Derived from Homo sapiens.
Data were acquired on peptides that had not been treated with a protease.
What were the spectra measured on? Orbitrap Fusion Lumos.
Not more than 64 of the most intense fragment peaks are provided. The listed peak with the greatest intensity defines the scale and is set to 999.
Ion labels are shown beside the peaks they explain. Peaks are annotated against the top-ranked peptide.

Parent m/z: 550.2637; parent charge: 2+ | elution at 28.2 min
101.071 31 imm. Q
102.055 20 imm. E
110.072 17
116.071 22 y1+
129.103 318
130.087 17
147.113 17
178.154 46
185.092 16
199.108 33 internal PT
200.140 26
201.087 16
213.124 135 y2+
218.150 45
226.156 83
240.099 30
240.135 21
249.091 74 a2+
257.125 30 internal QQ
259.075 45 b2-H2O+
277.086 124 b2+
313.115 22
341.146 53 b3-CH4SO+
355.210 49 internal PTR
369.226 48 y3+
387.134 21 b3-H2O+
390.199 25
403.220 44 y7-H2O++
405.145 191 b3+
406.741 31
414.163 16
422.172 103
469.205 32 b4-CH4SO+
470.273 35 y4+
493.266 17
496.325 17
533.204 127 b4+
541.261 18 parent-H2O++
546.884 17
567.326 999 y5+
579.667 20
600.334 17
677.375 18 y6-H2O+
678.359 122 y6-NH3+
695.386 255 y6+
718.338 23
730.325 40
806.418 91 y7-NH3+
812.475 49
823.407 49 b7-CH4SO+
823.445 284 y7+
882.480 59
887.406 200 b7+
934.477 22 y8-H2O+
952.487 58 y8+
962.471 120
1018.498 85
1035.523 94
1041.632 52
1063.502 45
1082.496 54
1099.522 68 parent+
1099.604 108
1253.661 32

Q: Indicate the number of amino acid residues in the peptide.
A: A total of 9 residues.

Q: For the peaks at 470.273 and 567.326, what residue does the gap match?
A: The gap is 97.053, which matches proline (P), residue mass 97.053.

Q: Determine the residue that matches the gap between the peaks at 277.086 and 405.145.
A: That is a gap of 128.059, so it matches glutamine (Q) (residue mass 128.059).

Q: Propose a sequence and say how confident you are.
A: M(+15.99)EQQPTRPP (confidence 0.99)

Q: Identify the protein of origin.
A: ELL-associated factor 1 (EAF1, Q96JC9), residues 123 to 131.

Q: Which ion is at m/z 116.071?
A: At m/z 116.071 the ion is y1+, which denotes the last residue (P), charge 1+.

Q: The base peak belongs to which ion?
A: What appears at m/z 567.326 is y5+, namely the last 5 residues (PTRPP), charge 1+.